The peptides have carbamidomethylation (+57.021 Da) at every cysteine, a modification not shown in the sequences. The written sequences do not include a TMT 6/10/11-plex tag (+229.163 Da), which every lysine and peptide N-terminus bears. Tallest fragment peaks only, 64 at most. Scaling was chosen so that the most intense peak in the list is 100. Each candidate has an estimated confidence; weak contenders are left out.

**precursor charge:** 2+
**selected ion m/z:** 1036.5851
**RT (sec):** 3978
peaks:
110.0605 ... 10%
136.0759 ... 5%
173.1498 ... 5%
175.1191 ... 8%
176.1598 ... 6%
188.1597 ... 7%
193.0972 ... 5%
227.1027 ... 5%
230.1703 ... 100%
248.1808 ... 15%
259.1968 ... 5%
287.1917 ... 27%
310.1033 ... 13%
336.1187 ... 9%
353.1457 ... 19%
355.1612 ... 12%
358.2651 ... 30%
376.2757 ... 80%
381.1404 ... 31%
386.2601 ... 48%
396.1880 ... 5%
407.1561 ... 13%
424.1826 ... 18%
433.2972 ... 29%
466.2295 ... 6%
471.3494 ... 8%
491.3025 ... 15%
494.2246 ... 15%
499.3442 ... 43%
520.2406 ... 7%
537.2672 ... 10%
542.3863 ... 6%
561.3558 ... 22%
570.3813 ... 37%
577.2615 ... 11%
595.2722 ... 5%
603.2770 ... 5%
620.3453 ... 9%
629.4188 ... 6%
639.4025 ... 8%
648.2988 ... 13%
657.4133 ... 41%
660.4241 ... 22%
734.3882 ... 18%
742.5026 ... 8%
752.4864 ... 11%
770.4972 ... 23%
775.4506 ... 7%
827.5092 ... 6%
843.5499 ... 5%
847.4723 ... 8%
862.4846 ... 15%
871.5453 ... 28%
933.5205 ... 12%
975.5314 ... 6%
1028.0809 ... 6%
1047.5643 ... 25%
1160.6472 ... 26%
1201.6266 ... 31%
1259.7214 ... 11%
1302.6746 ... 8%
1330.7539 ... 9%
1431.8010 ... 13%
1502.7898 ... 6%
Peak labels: 376.28 -> y1 +K, 491.30 -> y2 +D, 620.35 -> y3 +E, 734.39 -> y4 +N, 847.47 -> y5 +I, 975.53 -> y6 +Q, 1201.63 -> y8 +PE, 1302.67 -> y9 +T, 1502.79 -> y11 +SL, 287.19 -> b1 +G, 386.26 -> b2 +V, 499.34 -> b3 +L, 570.38 -> b4 +A, 657.41 -> b5 +S, 770.50 -> b6 +L, 871.55 -> b7 +T, 639.40 -> b5-H2O, 752.49 -> b6-H2O, 259.20 -> a1, 358.27 -> a2, 471.35 -> a3, 542.39 -> a4, 629.42 -> a5, 742.50 -> a6, 843.55 -> a7, 1028.08 -> precursor-NH3++, 227.10 -> PE internal, 355.16 -> PEQ internal, 230.17 -> cleaved tag
Suggested sequence: GVLASLTPEQINEDK
Confidence: 99%
Mods: only the fixed ones
Theoretical neutral mass: 2071.1567 Da
Precursor error: -0.5 ppm
Explained intensity: 59%
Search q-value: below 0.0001
Protein: Band 7 protein (SEA0027, Q54704)
Taxon: Synechococcus elongatus
Precursor neutral mass: 2071.156 Da
Stretches of unproven order: P8-E9

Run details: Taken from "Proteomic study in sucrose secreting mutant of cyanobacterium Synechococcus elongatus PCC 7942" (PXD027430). The sample analysed here came from Synechococcus elongatus PCC 7942 = FACHB-805. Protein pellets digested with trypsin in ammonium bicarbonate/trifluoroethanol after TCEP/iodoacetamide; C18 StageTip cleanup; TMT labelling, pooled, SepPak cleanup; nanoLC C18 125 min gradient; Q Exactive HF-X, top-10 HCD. The sample: strain: PCC 7942. The sample was digested using trypsin.